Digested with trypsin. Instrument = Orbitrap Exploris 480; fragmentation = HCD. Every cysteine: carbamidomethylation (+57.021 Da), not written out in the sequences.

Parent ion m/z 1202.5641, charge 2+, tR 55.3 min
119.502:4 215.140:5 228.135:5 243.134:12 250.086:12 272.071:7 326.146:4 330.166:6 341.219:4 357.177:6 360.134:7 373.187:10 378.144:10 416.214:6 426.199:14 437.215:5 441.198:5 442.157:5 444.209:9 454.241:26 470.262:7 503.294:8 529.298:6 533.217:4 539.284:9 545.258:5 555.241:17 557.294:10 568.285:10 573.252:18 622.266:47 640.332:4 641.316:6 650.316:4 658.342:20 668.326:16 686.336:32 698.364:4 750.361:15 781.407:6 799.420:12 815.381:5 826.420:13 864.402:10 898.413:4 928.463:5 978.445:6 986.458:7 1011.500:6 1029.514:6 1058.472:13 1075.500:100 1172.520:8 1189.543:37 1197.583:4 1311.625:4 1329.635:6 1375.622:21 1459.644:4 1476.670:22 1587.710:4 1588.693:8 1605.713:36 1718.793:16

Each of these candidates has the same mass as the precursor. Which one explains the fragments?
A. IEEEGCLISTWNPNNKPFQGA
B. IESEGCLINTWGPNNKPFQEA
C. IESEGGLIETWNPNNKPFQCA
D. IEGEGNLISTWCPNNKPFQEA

Answer: C, IESEGGLIETWNPNNKPFQCA. Matched b and y ions per candidate: 1 for A, 2 for B, 20 for C and 2 for D.

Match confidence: 99%
Annotation: 250.09 is y2 | 378.14 is y3 | 622.27 is y5 | 750.36 is y6 | 864.40 is y7 | 978.45 is y8 | 1075.50 is y9 | 1189.54 is y10 | 1375.62 is y11 | 1476.67 is y12 | 1605.71 is y13 | 1718.79 is y14 | 243.13 is b2 | 330.17 is b3 | 573.25 is b6 | 686.34 is b7 | 799.42 is b8 | 928.46 is b9 | 1029.51 is b10 | 1329.64 is b12 | 360.13 is y3-H2O | 1058.47 is y9-NH3 | 1172.52 is y10-NH3 | 1459.64 is y12-NH3 | 1587.71 is y13-H2O | 1588.69 is y13-NH3 | 441.20 is b4-H2O | 555.24 is b6-H2O | 668.33 is b7-H2O | 781.41 is b8-H2O | 1011.50 is b10-H2O | 1197.58 is b11-H2O | 1311.63 is b12-H2O | 215.14 is a2 | 545.26 is a6 | 658.34 is a7 | 228.14 is int. GGL | 326.15 is int. NPN | 341.22 is int. GGLI | 357.18 is int. EGGL | 373.19 is int. PFQ | 454.24 is int. PNNK | 533.22 is int. PFQC | 698.36 is int. PNNKPF